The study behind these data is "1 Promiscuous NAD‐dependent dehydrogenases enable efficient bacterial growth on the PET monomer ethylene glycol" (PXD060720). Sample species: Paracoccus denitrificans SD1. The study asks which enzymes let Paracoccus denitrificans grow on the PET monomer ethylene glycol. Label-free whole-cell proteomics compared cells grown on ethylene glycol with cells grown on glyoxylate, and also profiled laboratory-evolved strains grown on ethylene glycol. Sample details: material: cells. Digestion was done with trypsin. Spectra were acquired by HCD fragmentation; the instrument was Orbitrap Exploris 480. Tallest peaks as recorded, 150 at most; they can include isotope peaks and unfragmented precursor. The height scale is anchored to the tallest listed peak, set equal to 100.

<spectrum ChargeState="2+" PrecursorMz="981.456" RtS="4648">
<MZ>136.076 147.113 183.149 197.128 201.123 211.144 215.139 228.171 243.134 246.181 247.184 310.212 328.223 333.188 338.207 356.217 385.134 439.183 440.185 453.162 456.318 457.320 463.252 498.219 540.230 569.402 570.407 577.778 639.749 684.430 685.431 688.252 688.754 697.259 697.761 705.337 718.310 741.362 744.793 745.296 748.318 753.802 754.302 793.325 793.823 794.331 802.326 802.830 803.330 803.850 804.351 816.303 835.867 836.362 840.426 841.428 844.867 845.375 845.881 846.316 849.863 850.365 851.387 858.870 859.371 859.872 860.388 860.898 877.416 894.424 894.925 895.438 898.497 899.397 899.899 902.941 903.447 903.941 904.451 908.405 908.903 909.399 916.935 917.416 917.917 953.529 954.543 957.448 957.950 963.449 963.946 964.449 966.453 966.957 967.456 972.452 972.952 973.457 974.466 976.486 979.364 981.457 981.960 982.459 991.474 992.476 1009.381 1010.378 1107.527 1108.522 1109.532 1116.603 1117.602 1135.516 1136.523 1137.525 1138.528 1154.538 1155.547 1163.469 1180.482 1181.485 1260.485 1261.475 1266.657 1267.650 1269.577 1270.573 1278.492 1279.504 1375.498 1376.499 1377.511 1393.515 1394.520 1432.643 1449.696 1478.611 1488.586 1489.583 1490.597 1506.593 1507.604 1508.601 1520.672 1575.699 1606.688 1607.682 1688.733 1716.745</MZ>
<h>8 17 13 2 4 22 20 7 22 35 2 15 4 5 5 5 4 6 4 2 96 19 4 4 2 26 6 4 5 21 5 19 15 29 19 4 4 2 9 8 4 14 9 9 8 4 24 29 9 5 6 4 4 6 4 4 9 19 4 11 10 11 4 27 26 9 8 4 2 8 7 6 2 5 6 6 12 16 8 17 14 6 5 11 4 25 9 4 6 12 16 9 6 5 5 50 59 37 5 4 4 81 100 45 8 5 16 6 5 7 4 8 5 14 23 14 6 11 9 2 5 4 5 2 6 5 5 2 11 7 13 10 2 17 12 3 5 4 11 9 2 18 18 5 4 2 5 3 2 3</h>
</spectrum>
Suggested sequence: ELLSSYDYPGDDIPIVK plus a calcium ion in place of two protons (+37.947 Da), site not determined (prob. 0.90)
From protein: Elongation factor Tu (tuf1, A1B002)
Annotation: [(136.076, "immonium Y"), (147.113, "y1+"), (183.149, "internal IP-CO"), (201.123, "internal LS"), (211.144, "internal IP"), (215.139, "a2+"), (228.171, "y2-H2O+"), (243.134, "b2+"), (246.181, "y2+"), (247.184, "y2+ isotope"), (310.212, "internal PIV"), (328.223, "a3+"), (338.207, "b3-H2O+"), (356.217, "b3+"), (385.134, "internal PGDD"), (456.318, "y4+"), (457.320, "y4+ isotope"), (498.219, "internal PGDDI"), (569.402, "y5+"), (570.407, "y5+ isotope"), (684.430, "y6+"), (685.431, "y6+ isotope"), (803.850, "y14++"), (804.351, "y14++ isotope"), (846.316, "b7+"), (851.387, "y15-H2O++"), (860.388, "y15++"), (916.935, "y16++"), (953.529, "y9+"), (972.452, "prec-H2O++"), (972.952, "prec-H2O++ isotope"), (973.457, "prec-H2O++ 2nd isotope"), (981.457, "prec++"), (981.960, "prec++ isotope"), (982.459, "prec++ 2nd isotope"), (1009.381, "b8+"), (1010.378, "b8+ isotope"), (1116.603, "y10+"), (1117.602, "y10+ isotope"), (1163.469, "b10+"), (1260.485, "b11-H2O+"), (1269.577, "y11+"), (1270.573, "y11+ isotope"), (1278.492, "b11+"), (1279.504, "b11+ isotope"), (1375.498, "b12-H2O+"), (1376.499, "b12-H2O+ isotope"), (1377.511, "b12-H2O+ 2nd isotope"), (1393.515, "b12+"), (1394.520, "b12+ isotope"), (1432.643, "y12+"), (1488.586, "b13-H2O+"), (1489.583, "b13-H2O+ isotope"), (1490.597, "b13-H2O+ 2nd isotope"), (1506.593, "b13+"), (1507.604, "b13+ isotope"), (1508.601, "b13+ 2nd isotope"), (1606.688, "y14+"), (1607.682, "y14+ isotope"), (1688.733, "a15+"), (1716.745, "b15+")]